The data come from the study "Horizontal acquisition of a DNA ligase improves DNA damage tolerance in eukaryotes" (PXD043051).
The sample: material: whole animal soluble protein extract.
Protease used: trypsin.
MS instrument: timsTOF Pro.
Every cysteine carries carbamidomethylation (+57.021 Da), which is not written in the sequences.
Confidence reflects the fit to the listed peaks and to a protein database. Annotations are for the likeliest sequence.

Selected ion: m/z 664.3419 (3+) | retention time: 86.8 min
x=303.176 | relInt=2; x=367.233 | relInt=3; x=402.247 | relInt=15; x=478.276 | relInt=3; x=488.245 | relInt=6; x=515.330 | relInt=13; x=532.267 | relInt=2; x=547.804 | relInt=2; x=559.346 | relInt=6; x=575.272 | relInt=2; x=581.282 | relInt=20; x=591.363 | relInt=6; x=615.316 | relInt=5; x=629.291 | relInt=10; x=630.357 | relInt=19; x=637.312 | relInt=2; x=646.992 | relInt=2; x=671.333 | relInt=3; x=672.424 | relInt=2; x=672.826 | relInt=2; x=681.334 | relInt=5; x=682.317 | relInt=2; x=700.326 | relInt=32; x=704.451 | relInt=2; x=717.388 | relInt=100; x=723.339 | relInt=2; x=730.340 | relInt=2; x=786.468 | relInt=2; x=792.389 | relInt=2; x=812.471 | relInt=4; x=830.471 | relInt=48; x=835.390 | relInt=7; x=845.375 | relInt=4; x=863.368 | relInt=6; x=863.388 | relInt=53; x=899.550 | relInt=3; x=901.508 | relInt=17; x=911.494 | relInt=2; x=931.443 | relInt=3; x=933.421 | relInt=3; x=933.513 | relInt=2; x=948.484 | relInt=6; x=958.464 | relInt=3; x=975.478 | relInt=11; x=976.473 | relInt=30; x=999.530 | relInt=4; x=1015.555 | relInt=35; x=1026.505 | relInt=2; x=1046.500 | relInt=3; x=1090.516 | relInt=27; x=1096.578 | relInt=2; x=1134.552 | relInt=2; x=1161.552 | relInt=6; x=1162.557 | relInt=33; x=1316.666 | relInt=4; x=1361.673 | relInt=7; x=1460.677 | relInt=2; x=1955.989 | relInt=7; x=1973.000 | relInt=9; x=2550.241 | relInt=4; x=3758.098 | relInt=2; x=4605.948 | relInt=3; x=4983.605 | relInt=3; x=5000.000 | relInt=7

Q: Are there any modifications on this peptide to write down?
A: None.

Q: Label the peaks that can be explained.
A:
303.176 y(2)
402.247 y(3)
515.330 y(4)
630.357 y(5)
717.388 y(6)
830.471 y(7)
901.508 y(8)
1015.555 y(9)
629.291 b(5)
700.326 b(6)
863.388 b(7)
976.473 b(8)
1090.516 b(9)
1161.552 b(10)
581.282 b(10)^2+
1361.673 b(12)
681.334 b(12)^2+
682.317 b(6)-H2O
845.375 b(7)-H2O
958.464 b(8)-H2O
672.826 b(12)-NH3^2+
730.340 b(13)-NH3^2+
835.390 a(7)
948.484 a(8)

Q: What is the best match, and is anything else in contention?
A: ERDLDAYLNALSDIVQR
Confidence in the match: 99%
Other possibilities: none

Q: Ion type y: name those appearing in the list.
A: y2, y3, y4, y5, y6, y7, y8 and y9.

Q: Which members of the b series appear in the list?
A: b5, b6, b7, b8, b9, b10 and b12.

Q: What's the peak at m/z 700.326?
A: The signal at m/z 700.326 corresponds to b(6), namely the first 6 residues (ERDLDA), charge 1+.

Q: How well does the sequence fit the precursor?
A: Computed m/z 664.3446, giving -4.1 ppm error.